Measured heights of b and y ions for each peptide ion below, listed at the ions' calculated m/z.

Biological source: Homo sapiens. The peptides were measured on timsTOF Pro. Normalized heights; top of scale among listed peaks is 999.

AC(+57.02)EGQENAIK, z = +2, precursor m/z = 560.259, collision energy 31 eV
759.400 → 999 "y7"
702.378 → 686 "y6"
232.075 → 671 "b2"
546.198 → 641 "b5"
331.234 → 555 "y3"
574.320 → 540 "y5"
888.442 → 459 "y8"

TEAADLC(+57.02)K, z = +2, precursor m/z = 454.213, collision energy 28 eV
677.329 → 999 "y6"
606.292 → 383 "y5"
420.228 → 300 "y3"
307.143 → 229 "y2"
535.254 → 120 "y4"
488.199 → 85 "b5"
231.098 → 84 "b2"
373.172 → 74 "b4"
806.371 → 70 "y7"
601.283 → 62 "b6"
302.135 → 43 "b3"

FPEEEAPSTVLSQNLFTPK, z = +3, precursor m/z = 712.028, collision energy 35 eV
632.256 → 999 "b5"
605.366 → 888 "y5"
719.409 → 856 "y6"
945.478 → 659 "y17²⁺"
345.213 → 627 "y3"
934.499 → 588 "y8"
703.293 → 568 "b6"
887.378 → 366 "b8"
1087.494 → 353 "b10"
847.467 → 307 "y7"
988.426 → 287 "b9"
1146.652 → 255 "y10"
1047.583 → 72 "y9"

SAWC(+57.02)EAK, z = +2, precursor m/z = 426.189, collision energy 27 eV
507.223 → 999 "y4"
347.193 → 557 "y3"
218.150 → 462 "y2"
693.302 → 409 "y5"
764.340 → 326 "y6"

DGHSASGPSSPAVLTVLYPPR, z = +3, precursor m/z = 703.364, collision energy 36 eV
442.181 → 999 "b10²⁺"
845.488 → 546 "y7"
526.226 → 541 "b12²⁺"
883.354 → 480 "b10"
796.322 → 453 "b9"
748.927 → 426 "y14²⁺"
682.826 → 413 "b15²⁺"
958.572 → 391 "y8"
1051.444 → 386 "b12"
369.224 → 377 "y3"
397.147 → 377 "b4"
555.216 → 377 "b6"
575.760 → 346 "b13²⁺"
980.407 → 315 "b11"
645.372 → 302 "y5"
744.440 → 289 "y6"
532.288 → 280 "y4"
1225.730 → 253 "y11"
468.184 → 218 "b5"
1399.794 → 213 "y13"
612.237 → 186 "b7"
1150.512 → 146 "b13"
1057.641 → 111 "y9"

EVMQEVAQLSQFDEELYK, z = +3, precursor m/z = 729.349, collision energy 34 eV
617.260 → 999 "b5"
943.441 → 999 "y7"
796.372 → 900 "y6"
787.365 → 812 "b7"
716.328 → 724 "b6"
310.176 → 680 "y2"
1071.499 → 680 "y8"
915.424 → 670 "b8"
1115.540 → 560 "b10"
552.303 → 428 "y4"
1158.531 → 362 "y9"
1271.615 → 121 "y10"

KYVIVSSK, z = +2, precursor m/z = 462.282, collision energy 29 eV
632.398 → 999 "y6"
391.234 → 965 "b3"
795.461 → 931 "y7"
420.245 → 694 "y4"
533.329 → 660 "y5"
603.386 → 635 "b5"
292.166 → 626 "b2"
234.145 → 576 "y2"
321.177 → 483 "y3"

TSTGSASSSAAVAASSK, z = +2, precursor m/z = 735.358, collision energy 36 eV
392.214 → 999 "y4"
463.251 → 973 "y5"
562.320 → 840 "y6"
704.394 → 822 "y8"
878.458 → 681 "y10"
347.156 → 645 "b4"
1036.527 → 521 "y12"
679.289 → 513 "b8"
592.257 → 495 "b7"
633.357 → 442 "y7"
1180.580 → 239 "y14"
908.396 → 195 "b11"
1123.559 → 195 "y13"
791.426 → 186 "y9"
965.490 → 80 "y11"

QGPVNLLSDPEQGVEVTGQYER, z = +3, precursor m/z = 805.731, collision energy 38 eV
753.353 → 999 "y6"
924.479 → 454 "b9"
852.421 → 411 "y7"
981.464 → 387 "y8"
569.280 → 373 "y10²⁺"
382.208 → 359 "b4"
1150.574 → 324 "b11"
540.770 → 306 "y9²⁺"
652.305 → 302 "y5"
722.420 → 292 "b7"
609.336 → 285 "b6"
1080.532 → 267 "y9"
746.357 → 257 "y13²⁺"
1021.531 → 250 "b10"
809.452 → 225 "b8"
467.225 → 204 "y3"
1137.553 → 200 "y10"
1265.612 → 179 "y11"
1335.654 → 169 "b13"
697.831 → 148 "y12²⁺"
1434.722 → 134 "b14"

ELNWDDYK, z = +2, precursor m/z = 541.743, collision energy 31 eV
425.203 → 999 "y3"
540.230 → 884 "y4"
543.256 → 876 "b4"
840.352 → 672 "y6"
726.309 → 516 "y5"

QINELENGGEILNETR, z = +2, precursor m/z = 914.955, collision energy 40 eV
745.420 → 999 "y6"
276.167 → 834 "y2"
485.235 → 546 "b4"
988.506 → 525 "y9"
1344.675 → 460 "y12"
632.336 → 453 "y5"
841.405 → 424 "b7"
931.484 → 417 "y8"
598.320 → 374 "b5"
1473.718 → 359 "y13"
727.362 → 352 "b6"
519.252 → 331 "y4"
1231.591 → 302 "y11"
1102.549 → 259 "y10"
1587.761 → 79 "y14"

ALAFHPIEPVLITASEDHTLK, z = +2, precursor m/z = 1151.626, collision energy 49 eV
879.472 → 999 "b8"
750.430 → 987 "b7"
540.293 → 939 "b5"
613.330 → 856 "y5"
900.442 → 738 "y8"
829.405 → 654 "y7"

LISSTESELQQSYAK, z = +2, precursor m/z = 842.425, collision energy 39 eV
314.207 → 999 "b3"
1457.675 → 626 "y13"
837.446 → 585 "y7"
1053.521 → 410 "y9"
718.362 → 389 "b7"
847.404 → 356 "b8"
960.488 → 356 "b9"
596.304 → 344 "y5"
724.362 → 270 "y6"
966.489 → 246 "y8"
468.245 → 217 "y4"
631.330 → 213 "b6"
1370.643 → 213 "y12"
1182.564 → 197 "y10"

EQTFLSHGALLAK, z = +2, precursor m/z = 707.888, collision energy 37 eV
218.150 → 999 "y2"
444.318 → 893 "y4"
909.552 → 859 "y9"
359.156 → 819 "b3"
572.377 → 773 "y6"
619.309 → 619 "b5"
796.468 → 586 "y8"
258.108 → 573 "b2"
971.458 → 539 "b9"
1197.626 → 519 "b11"
706.341 → 513 "b6"
506.225 → 480 "b4"
515.355 → 460 "y5"
900.421 → 380 "b8"
1268.663 → 366 "b12"
1157.668 → 346 "y11"
709.436 → 340 "y7"
1056.620 → 313 "y10"
1084.542 → 253 "b10"
843.400 → 73 "b7"